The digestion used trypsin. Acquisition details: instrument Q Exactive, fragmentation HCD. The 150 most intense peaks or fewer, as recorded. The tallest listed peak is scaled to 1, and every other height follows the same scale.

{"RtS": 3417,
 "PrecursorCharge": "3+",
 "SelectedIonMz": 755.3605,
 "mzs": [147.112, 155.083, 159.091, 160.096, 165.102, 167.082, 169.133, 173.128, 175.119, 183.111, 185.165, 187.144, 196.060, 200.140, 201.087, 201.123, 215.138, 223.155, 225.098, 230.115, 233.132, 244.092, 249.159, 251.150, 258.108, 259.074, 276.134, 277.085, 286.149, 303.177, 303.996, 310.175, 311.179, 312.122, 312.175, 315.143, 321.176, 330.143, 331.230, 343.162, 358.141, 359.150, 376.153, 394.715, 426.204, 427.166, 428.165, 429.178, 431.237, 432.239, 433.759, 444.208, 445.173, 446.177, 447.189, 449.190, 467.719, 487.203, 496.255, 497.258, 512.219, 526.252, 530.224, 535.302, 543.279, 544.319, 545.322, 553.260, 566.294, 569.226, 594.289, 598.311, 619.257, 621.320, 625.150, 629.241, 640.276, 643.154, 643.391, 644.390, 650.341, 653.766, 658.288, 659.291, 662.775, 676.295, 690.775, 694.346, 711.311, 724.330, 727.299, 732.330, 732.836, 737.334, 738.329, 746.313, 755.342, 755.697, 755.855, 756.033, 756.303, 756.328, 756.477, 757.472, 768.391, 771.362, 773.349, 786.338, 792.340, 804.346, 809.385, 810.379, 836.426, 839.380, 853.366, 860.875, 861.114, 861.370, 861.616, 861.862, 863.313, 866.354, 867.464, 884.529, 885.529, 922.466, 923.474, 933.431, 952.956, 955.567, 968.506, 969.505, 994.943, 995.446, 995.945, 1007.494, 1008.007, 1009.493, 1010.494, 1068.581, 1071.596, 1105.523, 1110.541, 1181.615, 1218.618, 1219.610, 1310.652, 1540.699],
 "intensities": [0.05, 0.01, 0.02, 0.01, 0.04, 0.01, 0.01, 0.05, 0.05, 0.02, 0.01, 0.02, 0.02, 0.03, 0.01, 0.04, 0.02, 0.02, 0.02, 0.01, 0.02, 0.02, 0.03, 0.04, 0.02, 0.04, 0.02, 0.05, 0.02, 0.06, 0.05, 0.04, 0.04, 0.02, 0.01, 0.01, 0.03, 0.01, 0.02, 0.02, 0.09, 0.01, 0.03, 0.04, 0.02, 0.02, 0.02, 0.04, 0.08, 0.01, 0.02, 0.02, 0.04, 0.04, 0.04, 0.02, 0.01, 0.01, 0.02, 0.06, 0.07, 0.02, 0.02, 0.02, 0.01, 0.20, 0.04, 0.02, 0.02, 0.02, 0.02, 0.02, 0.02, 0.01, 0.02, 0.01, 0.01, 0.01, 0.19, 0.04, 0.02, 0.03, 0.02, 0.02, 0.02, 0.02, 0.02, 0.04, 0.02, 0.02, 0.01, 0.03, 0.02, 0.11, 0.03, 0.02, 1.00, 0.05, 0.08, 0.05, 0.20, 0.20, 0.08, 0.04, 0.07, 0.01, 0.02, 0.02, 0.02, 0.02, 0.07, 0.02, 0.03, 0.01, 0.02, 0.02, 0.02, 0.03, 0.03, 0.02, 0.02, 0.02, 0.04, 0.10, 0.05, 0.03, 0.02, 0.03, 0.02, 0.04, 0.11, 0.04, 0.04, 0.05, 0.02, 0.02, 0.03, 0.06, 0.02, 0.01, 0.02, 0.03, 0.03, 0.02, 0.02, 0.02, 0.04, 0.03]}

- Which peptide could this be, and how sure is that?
  EM[Oxidation]VATQQEM[Oxidation]NDAQLVLQQR - 0.99

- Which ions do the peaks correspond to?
  y1 175.119, b2-H2O 259.074, b2 277.085, y2-NH3 286.149, y2 303.177, b3-H2O 358.141, b3 376.153, b4-H2O 429.178, y3 431.237, y3 iso1 432.239, b4 447.189, b5-H2O 530.224, y4 544.319, y4 iso1 545.322, y5 643.391, y5 iso1 644.390, b6-H2O 658.288, b6-H2O iso1 659.291, b6 676.295, b7-H2O 786.338, y7 884.529, y7 iso1 885.529, y8 955.567
Looks chimeric with: FQSSHHPSDMTSLDQYVER [z=3] - b2 276.134, y4 566.294, y5 694.346, y7 922.466, y8 1009.493, y9 1110.541, y13 1540.699